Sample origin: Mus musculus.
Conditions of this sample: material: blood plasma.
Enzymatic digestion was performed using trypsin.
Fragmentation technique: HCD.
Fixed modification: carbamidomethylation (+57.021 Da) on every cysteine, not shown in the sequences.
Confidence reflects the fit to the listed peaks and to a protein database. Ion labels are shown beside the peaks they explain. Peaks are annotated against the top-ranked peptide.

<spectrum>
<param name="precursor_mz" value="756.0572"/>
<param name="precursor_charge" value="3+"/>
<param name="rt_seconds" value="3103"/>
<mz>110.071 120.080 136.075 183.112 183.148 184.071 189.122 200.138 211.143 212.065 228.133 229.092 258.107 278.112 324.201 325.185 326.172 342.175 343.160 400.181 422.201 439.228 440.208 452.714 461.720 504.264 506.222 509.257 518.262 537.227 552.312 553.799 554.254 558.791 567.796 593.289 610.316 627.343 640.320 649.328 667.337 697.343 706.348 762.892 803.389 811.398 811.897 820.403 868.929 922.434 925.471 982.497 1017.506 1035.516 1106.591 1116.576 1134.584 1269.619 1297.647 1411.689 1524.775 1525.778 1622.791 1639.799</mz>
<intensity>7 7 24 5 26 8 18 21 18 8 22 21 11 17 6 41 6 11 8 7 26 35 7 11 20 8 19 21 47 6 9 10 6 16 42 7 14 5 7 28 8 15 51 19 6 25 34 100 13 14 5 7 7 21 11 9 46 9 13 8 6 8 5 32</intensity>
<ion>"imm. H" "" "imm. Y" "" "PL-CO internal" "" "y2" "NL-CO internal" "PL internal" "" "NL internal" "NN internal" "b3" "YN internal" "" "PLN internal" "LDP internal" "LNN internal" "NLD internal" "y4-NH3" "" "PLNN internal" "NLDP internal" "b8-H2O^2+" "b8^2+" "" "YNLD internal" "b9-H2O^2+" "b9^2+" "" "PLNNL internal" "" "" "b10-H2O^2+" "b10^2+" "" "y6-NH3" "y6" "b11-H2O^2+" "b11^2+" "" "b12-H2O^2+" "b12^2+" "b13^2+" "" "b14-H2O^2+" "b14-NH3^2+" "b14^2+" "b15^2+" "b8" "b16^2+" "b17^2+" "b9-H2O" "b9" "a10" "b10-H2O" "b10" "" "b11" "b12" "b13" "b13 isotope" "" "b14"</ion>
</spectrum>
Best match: EGAIHREELVYNLDPLNNLG [0.50]; or EGAIHREEIVYNLDPLNNLG [0.50]
Mass alone cannot separate the I and L versions.
Neutral mass: 2265.150 Da